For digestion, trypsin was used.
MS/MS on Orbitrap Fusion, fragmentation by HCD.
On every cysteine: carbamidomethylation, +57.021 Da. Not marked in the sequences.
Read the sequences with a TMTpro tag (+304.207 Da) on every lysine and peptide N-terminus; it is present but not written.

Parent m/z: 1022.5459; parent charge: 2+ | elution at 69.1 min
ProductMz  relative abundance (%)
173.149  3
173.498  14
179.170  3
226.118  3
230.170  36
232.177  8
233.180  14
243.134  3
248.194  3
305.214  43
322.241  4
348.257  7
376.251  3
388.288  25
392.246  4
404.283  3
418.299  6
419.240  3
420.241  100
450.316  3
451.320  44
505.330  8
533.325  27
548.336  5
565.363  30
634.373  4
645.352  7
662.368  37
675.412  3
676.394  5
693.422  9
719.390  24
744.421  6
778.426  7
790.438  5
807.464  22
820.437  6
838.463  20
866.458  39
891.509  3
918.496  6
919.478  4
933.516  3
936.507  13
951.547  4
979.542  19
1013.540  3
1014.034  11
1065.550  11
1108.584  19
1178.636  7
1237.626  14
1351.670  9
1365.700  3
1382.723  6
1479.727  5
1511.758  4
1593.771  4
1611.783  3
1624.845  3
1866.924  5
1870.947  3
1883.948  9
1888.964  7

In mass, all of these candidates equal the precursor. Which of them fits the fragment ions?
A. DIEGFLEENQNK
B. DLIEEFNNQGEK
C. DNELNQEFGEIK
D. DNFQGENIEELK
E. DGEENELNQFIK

A, namely DIEGFLEENQNK. b and y ions with a match: 21 for A, 6 for B, 5 for C, 6 for D and 4 for E.

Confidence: very strong, 99%
Identified fragments: [(420.241, "b1"), (451.320, "y1"), (305.214, "whole tag"), (866.458, "b5"), (662.368, "b3"), (565.363, "y2"), (533.325, "b2"), (719.390, "b4"), (807.464, "y4"), (838.463, "a5"), (979.542, "b6"), (1108.584, "b7"), (1237.626, "b8"), (936.507, "y5"), (1014.034, "prec-NH3^2"), (1065.550, "y6"), (693.422, "y3"), (1351.670, "b9"), (505.330, "a2"), (1178.636, "y7"), (1382.723, "y9"), (918.496, "y5-H2O"), (1479.727, "b10"), (676.394, "y3-NH3"), (790.438, "y4-NH3"), (548.336, "y2-NH3"), (634.373, "a3"), (951.547, "a6"), (392.246, "a1"), (919.478, "y5-NH3"), (1593.771, "b11"), (1511.758, "y10"), (1624.845, "y11"), (1013.540, "prec-H2O^2"), (1365.700, "y9-NH3"), (675.412, "y3-H2O"), (243.134, "IE internal")]